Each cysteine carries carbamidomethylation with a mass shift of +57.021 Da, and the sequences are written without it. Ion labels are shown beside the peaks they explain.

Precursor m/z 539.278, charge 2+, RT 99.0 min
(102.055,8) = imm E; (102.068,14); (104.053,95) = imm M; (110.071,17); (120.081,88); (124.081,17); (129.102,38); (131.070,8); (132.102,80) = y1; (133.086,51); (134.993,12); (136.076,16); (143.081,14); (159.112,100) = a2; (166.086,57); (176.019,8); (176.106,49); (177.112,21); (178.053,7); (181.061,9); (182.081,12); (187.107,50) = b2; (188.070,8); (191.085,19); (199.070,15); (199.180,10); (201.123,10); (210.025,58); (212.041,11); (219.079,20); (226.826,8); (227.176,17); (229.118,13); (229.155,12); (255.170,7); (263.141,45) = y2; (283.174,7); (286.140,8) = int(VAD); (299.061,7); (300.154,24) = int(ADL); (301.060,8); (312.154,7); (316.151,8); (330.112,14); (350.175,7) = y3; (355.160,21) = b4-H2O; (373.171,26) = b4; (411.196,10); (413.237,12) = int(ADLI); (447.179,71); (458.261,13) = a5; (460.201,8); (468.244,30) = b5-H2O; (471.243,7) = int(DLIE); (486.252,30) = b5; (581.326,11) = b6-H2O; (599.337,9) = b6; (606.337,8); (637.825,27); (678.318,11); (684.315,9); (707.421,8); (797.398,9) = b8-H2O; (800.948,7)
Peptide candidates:
1) SVADLIESML (prob. 99%)
Mods: none
Cleavages seen: 7 of 9
Protein's organism: Homo sapiens
Observed mass: 1076.541 Da
Order not fixed by the main ion series: S1-V2, A3-D4

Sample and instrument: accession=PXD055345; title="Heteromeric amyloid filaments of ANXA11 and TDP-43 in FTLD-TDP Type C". Sample source (organism): Homo sapiens. Recorded for this sample: material: prefrontal cortex, sarkosyl-insoluble filament extract; clinical group: FTLD-TDP type C; extract: sarkosyl-insoluble, chymotrypsin digest; fraction: 4. The peptides come from proteins digested with chymotrypsin. Fragmentation by HCD; spectra measured on Q Exactive Plus.